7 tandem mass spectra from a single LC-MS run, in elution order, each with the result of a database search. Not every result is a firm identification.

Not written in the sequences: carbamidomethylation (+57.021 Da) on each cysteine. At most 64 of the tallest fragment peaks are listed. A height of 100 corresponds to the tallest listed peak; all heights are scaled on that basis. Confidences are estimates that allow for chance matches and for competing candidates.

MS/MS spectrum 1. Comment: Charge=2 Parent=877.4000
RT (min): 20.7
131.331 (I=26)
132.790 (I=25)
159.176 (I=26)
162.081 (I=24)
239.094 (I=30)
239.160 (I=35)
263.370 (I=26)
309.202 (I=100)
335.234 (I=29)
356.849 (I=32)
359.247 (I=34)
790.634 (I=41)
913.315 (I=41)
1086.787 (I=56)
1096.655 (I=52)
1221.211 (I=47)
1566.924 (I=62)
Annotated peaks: nothing assigned
Candidate sequences: no reliable match
Precursor neutral mass: 1752.785 Da

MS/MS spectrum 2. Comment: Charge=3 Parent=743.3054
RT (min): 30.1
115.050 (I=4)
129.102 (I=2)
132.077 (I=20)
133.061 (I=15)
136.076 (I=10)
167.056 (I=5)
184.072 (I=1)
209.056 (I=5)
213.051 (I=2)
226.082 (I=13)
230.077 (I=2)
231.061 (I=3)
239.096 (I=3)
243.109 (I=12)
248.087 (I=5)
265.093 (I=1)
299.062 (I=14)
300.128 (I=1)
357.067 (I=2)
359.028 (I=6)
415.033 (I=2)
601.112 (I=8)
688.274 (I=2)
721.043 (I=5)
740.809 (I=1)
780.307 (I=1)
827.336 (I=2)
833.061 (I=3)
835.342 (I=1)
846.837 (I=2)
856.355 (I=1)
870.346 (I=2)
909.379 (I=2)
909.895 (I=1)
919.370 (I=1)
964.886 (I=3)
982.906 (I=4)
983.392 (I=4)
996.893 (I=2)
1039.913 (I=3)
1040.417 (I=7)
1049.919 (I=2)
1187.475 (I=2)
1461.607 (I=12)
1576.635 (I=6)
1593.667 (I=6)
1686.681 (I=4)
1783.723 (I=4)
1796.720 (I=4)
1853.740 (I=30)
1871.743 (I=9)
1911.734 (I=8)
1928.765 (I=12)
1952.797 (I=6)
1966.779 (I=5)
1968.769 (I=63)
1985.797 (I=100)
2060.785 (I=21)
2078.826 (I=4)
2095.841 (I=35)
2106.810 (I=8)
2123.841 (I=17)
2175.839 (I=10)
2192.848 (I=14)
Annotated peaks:
m/z 133.061: y1 +N
m/z 248.087: y2 +D
m/z 1187.475: y10
m/z 1593.667: y13 +RYS
m/z 1871.743: y15 +YD
m/z 1928.765: y16 +G
m/z 964.886: y16^2
m/z 1985.797: y17 +G
m/z 243.109: b2 +NQ
m/z 300.128: b3 +G
m/z 909.379: b16^2
m/z 2095.841: b18 +YD
m/z 115.050: y1-H2O
m/z 230.077: y2-H2O
m/z 231.061: y2-NH3
m/z 1576.635: y13-NH3
m/z 1853.740: y15-H2O
m/z 1911.734: y16-NH3
m/z 1968.769: y17-NH3
m/z 226.082: b2-NH3
m/z 1686.681: b15-NH3
m/z 2078.826: b18-NH3
m/z 1039.913: b18-NH3^2
m/z 136.076: imm. Y
Candidate sequences:
- NQGGYDRYSGGNYRDNYDN	fairly high
Mods: none | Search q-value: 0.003 | Species: Homo sapiens | Precursor neutral mass: 2226.894 Da | Residues the ladder does not order: N1-Q2, Y5-D6, R7-S9, G10-N16

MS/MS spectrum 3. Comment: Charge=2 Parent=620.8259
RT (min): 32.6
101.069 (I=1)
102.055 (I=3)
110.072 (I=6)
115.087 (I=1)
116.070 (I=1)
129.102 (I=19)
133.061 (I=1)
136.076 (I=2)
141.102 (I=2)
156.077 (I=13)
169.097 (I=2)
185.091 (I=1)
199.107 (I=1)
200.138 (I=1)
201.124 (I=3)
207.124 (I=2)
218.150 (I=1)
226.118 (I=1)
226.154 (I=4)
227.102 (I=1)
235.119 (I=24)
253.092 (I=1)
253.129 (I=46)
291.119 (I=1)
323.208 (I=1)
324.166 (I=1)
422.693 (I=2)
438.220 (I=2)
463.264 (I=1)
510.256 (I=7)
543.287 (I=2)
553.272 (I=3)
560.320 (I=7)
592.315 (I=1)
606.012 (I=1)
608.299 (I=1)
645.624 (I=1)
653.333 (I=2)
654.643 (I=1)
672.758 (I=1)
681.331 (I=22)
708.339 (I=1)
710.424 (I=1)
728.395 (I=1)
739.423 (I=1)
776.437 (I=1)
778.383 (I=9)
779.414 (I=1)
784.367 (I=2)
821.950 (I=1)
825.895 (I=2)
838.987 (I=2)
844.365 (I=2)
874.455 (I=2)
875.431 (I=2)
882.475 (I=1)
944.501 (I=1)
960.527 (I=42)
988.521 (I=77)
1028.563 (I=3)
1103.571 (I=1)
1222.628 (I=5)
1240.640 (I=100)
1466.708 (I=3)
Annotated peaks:
m/z 156.077: y1 +H
m/z 253.129: y2 +P
m/z 463.264: y4 +PL
m/z 560.320: y5 +P
m/z 1028.563: y9
m/z 553.272: b5
m/z 681.331: b6 +Q
m/z 778.383: b7 +P
m/z 875.431: b8 +P
m/z 438.220: b8^2
m/z 988.521: b9 +L
m/z 543.287: b10^2 +P
m/z 235.119: y2-H2O
m/z 185.091: a2
m/z 653.333: a6
m/z 960.527: a9
m/z 1240.640: p
m/z 199.107: int(TP)
m/z 226.118: int(QP)
m/z 110.072: imm. H
Candidate sequences:
- [-17.0265]-QTPSRQPPLPH	fairly high
Mods: cyclisation to pyroglutamate on the N-terminus | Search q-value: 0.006 | Species: Homo sapiens | Precursor neutral mass: 1239.637 Da | Residues the ladder does not order: Q1-T2, P3-R5

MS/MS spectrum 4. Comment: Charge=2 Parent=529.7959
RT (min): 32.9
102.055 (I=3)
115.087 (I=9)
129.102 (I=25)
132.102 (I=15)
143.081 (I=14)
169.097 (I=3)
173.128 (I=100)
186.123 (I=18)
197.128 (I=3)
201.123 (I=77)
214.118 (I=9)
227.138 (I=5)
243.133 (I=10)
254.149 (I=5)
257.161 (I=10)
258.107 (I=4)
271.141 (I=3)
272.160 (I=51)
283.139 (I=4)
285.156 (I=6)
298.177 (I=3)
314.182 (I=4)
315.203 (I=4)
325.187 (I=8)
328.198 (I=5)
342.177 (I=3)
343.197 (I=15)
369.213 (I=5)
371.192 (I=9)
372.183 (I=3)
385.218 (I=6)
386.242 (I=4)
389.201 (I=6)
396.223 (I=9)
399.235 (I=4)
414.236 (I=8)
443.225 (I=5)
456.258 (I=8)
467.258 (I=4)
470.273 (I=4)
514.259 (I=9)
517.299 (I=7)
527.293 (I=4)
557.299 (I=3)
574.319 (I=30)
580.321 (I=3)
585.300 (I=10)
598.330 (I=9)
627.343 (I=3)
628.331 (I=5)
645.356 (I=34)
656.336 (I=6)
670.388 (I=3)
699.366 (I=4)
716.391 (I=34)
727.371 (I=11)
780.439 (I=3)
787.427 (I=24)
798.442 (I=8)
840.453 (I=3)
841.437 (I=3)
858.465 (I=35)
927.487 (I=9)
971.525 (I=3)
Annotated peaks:
m/z 132.102: y1 +L
m/z 389.201: y3 +QE
m/z 517.299: y4 +K
m/z 574.319: y5 +G
m/z 645.356: y6 +A
m/z 716.391: y7 +A
m/z 787.427: y8 +A
m/z 858.465: y9 +A
m/z 201.123: b2 +SL
m/z 272.160: b3 +A
m/z 343.197: b4 +A
m/z 414.236: b5 +A
m/z 670.388: b8 +AGK
m/z 798.442: b9 +Q
m/z 927.487: b10 +E
m/z 243.133: y2-H2O
m/z 371.192: y3-H2O
m/z 557.299: y5-NH3
m/z 627.343: y6-H2O
m/z 628.331: y6-NH3
m/z 699.366: y7-NH3
m/z 385.218: y8-H2O^2
m/z 840.453: y9-H2O
m/z 841.437: y9-NH3
m/z 254.149: b3-H2O
m/z 325.187: b4-H2O
m/z 396.223: b5-H2O
m/z 467.258: b6-H2O
m/z 780.439: b9-H2O
m/z 173.128: a2
m/z 315.203: a4
m/z 386.242: a5
m/z 115.087: int(AA-CO)
m/z 143.081: int(AA)
m/z 186.123: int(GK)
m/z 214.118: int(AAA)
m/z 257.161: int(KQ)
m/z 258.107: int(QE)
m/z 271.141: int(AAAG)
m/z 285.156: int(AAAA)
m/z 314.182: int(GKQ)
m/z 328.198: int(AAGK)
m/z 443.225: int(GKQE)
m/z 102.055: imm. E
Candidate sequences:
- SLAAAAGKQEL	high
Mods: none | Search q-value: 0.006 | Species: Homo sapiens | Precursor neutral mass: 1057.577 Da | Residues the ladder does not order: S1-L2

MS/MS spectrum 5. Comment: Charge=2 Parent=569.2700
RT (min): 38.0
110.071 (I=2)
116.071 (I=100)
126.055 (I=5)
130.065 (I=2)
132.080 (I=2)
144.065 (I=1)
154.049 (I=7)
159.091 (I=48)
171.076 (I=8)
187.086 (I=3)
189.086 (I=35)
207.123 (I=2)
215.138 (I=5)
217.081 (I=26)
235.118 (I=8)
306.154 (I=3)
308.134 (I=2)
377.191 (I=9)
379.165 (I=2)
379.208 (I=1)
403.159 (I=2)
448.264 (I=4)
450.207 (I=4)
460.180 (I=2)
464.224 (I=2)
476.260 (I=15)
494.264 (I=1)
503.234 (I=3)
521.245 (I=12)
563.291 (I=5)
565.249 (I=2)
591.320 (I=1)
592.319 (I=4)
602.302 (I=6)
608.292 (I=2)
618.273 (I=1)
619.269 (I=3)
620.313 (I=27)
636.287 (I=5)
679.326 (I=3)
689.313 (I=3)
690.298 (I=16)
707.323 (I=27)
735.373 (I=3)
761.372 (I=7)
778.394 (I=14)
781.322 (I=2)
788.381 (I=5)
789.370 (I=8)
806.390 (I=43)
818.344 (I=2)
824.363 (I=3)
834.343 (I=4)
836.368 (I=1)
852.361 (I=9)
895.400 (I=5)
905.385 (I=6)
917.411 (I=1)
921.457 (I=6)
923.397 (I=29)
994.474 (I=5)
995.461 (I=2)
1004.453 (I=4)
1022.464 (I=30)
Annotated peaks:
m/z 116.071: y1 +P
m/z 215.138: y2 +V
m/z 494.264: y5 +HAA
m/z 591.320: y6 +P
m/z 735.373: y8 +GS
m/z 921.457: y9 +W
m/z 217.081: b2 +SE
m/z 403.159: b3 +W
m/z 460.180: b4 +G
m/z 781.322: b7 +SPH
m/z 852.361: b8 +A
m/z 923.397: b9 +A
m/z 1022.464: b10 +V
m/z 834.343: b8-H2O
m/z 905.385: b9-H2O
m/z 1004.453: b10-H2O
m/z 189.086: a2
m/z 824.363: a8
m/z 895.400: a9
m/z 994.474: a10
m/z 207.123: int(PH-CO)
m/z 235.118: int(PH)
m/z 306.154: int(PHA)
m/z 377.191: int(PHAA)
m/z 379.208: int(HAAV)
m/z 476.260: int(PHAAV)
m/z 110.071: imm. H
m/z 159.091: imm. W
Candidate sequences:
- SEWGSPHAAVP	high
Mods: none | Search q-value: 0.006 | Species: Homo sapiens | Precursor neutral mass: 1136.525 Da | Residues the ladder does not order: S1-E2

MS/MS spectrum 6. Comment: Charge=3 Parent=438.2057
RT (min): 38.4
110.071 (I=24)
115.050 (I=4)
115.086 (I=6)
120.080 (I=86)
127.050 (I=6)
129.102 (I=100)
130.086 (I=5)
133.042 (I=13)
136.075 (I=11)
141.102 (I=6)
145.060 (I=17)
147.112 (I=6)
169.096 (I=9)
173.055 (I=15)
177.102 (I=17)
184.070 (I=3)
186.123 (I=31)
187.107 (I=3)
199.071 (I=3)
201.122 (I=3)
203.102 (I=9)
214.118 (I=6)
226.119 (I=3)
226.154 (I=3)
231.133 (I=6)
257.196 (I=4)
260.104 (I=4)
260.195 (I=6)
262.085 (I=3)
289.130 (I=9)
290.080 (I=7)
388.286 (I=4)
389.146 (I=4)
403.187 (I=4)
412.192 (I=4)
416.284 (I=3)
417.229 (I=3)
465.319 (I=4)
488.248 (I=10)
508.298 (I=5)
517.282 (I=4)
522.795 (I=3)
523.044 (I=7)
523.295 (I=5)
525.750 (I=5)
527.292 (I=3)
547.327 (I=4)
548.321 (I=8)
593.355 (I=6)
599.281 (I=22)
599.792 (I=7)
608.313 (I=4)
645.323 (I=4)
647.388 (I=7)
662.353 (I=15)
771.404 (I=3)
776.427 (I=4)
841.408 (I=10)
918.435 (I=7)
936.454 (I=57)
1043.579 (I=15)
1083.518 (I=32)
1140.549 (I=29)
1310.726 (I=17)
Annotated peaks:
m/z 260.195: y2 +KL
m/z 388.286: y3 +K
m/z 548.321: y4 +C
m/z 647.388: y5 +V
m/z 776.427: y6 +E
m/z 936.454: y7 +C
m/z 1083.518: y8 +F
m/z 1140.549: y9 +G
m/z 599.281: y10^2 +G
m/z 173.055: b2 +DG
m/z 918.435: y7-H2O
m/z 145.060: a2
m/z 389.146: int(CEV)
m/z 120.080: imm. F
m/z 133.042: imm. C(cam)
Candidate sequences:
- DGGFCEVCKKL	high
Mods: only the fixed ones | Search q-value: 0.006 | Species: Homo sapiens | Precursor neutral mass: 1311.595 Da | Residues the ladder does not order: K10-L11

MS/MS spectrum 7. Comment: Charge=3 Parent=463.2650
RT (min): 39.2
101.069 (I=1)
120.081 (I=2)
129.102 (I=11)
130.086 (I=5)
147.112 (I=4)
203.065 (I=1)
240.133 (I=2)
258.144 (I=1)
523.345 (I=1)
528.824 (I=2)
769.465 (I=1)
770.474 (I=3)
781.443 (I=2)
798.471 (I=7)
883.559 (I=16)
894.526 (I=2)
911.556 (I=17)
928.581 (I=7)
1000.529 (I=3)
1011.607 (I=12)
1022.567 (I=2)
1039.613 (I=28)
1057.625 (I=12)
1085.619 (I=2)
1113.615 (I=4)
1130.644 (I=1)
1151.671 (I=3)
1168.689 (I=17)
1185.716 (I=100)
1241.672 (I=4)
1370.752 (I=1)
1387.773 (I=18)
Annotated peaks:
m/z 147.112: y1 +K
m/z 1130.644: y10
m/z 258.144: b2 +KE
m/z 1000.529: b9
m/z 1113.615: b10 +I
m/z 1241.672: b11 +Q
m/z 129.102: y1-H2O
m/z 130.086: y1-NH3
m/z 240.133: b2-H2O
m/z 1085.619: a10
m/z 1387.773: p
m/z 101.069: imm. Q
Candidate sequences:
- KETQEGIITIQK	fairly high
Mods: none | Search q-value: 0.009 | Species: Homo sapiens | Precursor neutral mass: 1386.773 Da | Residues the ladder does not order: K1-E2, T3-T9

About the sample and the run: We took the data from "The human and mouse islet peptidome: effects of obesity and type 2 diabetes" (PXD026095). Organisms in this study: Homo sapiens and Mus musculus. The analysis was done without digesting the sample with a protease. Data were collected on Q Exactive.